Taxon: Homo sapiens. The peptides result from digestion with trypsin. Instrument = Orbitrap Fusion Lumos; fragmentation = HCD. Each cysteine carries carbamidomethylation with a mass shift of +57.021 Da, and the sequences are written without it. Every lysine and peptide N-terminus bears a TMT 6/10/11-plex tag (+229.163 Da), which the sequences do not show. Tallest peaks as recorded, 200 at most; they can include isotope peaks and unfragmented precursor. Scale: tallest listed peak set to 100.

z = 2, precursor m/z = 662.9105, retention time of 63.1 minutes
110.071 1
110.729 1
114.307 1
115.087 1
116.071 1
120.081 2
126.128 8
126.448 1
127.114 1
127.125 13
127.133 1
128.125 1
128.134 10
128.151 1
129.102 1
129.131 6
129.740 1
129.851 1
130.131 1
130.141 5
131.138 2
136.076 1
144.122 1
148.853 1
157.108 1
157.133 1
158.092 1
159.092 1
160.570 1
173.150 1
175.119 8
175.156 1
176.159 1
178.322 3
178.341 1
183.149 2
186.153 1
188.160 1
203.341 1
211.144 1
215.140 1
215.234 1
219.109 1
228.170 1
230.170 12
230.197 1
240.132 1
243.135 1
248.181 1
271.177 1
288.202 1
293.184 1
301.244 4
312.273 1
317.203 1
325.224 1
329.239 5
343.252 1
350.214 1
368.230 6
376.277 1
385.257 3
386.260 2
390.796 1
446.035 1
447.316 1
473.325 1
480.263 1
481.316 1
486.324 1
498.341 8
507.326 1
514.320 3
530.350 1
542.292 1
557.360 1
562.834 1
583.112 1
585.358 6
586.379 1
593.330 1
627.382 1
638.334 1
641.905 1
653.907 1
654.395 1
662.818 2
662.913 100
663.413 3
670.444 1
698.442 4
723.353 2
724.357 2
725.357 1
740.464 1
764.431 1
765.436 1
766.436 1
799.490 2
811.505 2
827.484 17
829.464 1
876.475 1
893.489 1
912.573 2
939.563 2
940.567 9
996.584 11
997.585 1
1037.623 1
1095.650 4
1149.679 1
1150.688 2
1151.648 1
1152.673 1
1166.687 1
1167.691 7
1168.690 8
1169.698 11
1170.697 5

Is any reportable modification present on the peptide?
No, none to report.

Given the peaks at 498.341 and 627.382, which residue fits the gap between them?
The peaks are 129.041 apart, matching glutamate (E) with residue mass 129.043.

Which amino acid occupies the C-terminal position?
Residue: arginine (R).

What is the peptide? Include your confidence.
* VGQALELPLR [99%]

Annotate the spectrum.
| m/z | ion |
|---|---|
| 175.12 | y1 |
| 288.20 | y2 |
| 385.26 | y3 |
| 498.34 | y4 |
| 627.38 | y5 |
| 740.46 | y6 |
| 811.51 | y7 |
| 939.56 | y8 |
| 996.58 | y9 |
| 329.24 | b1 |
| 514.32 | b3 |
| 585.36 | b4 |
| 698.44 | b5 |
| 827.48 | b6 |
| 940.57 | b7 |
| 1037.62 | b8 |
| 157.11 | y1-H2O |
| 158.09 | y1-NH3 |
| 271.18 | y2-NH3 |
| 368.23 | y3-NH3 |
| 481.32 | y4-NH3 |
| 301.24 | a1 |
| 486.32 | a3 |
| 557.36 | a4 |
| 670.44 | a5 |
| 799.49 | a6 |
| 912.57 | a7 |
| 653.91 | prec-H2O++ |
| 654.40 | prec-NH3++ |
| 662.91 | prec++ |
| 183.15 | int(LP-CO) |
| 211.14 | int(LP) |
| 215.14 | int(LE-CO) |
| 243.14 | int(LE) |
| 230.17 | tag ion |
| 126.13 | tag reporter |
| 127.13 | tag reporter |
| 127.13 | tag reporter |
| 128.13 | tag reporter |
| 128.13 | tag reporter |
| 129.13 | tag reporter |
| 130.13 | tag reporter |
| 130.14 | tag reporter |
| 131.14 | tag reporter |
| 663.41 | prec++ M+1 |
| 997.59 | y9 M+1 |

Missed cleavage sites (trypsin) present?
It has none.

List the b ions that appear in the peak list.
b1, b3, b4, b5, b6, b7 and b8.

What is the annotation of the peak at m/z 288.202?
What appears at m/z 288.202 is y2, namely the last 2 residues (LR), charge 1+.

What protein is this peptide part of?
Nuclear pore membrane glycoprotein 210 (NUP210, Q8TEM1), residues 549 to 558.